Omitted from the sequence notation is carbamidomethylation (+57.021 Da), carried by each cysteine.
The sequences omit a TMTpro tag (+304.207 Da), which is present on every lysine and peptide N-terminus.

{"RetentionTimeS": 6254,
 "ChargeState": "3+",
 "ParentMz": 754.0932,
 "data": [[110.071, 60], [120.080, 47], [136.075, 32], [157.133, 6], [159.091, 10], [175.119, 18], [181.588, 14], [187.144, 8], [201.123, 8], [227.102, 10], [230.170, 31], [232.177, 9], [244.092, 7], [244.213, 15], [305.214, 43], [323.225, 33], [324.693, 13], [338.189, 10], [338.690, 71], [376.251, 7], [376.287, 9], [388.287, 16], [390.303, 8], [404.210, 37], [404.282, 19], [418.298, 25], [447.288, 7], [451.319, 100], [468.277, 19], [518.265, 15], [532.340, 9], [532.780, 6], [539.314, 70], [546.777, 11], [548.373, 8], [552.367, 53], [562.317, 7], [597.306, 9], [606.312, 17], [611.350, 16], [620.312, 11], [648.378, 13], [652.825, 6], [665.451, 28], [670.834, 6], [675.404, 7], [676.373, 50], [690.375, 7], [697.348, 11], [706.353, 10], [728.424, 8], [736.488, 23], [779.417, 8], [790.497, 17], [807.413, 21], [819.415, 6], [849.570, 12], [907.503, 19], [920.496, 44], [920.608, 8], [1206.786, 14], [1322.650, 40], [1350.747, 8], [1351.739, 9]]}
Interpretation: YAHMIN[+0.9840]GFTALALTK
Reliability: very high
Lower-ranked matches: none in contention
PTMs: deamidation on N6
Theoretical neutral mass: 2259.2583 Da
Error: -0.2 ppm
Backbone bonds with an ion: 14 of 14
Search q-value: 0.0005
Protein match: Adenylosuccinate synthetase isozyme 2 (Adss2, P46664)
Position in protein: 348-362
Protein's organism: Mus musculus
Order not fixed by the main ion series: none
Peak identities: 110.071 immonium H, 120.080 immonium F, 136.075 immonium Y, 305.214 intact tag, 338.690 b3²⁺, 404.210 b4²⁺, 451.319 y1, 468.277 b1, 518.265 b6²⁺, 539.314 b2, 546.777 b7²⁺, 552.367 y2, 620.312 b8²⁺, 648.378 a3, 665.451 y3, 670.834 b9²⁺, 676.373 b3, 697.348 b10-H2O²⁺, 706.353 b10²⁺, 736.488 y4, 779.417 a4, 807.413 b4, 849.570 y5, 920.496 b5, 920.608 y6, 1322.650 b9-H2O

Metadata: The biological source of the sample is Mus musculus. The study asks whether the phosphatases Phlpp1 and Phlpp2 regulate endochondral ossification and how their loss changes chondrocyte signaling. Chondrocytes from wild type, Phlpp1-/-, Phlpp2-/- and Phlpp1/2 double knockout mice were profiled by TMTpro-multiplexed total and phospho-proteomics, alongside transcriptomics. Conditions of this sample: material: chondrocytes; extract: total protein (unenriched); fraction: 06. Enzyme used for proteolysis: trypsin. Acquired on Orbitrap Fusion Lumos.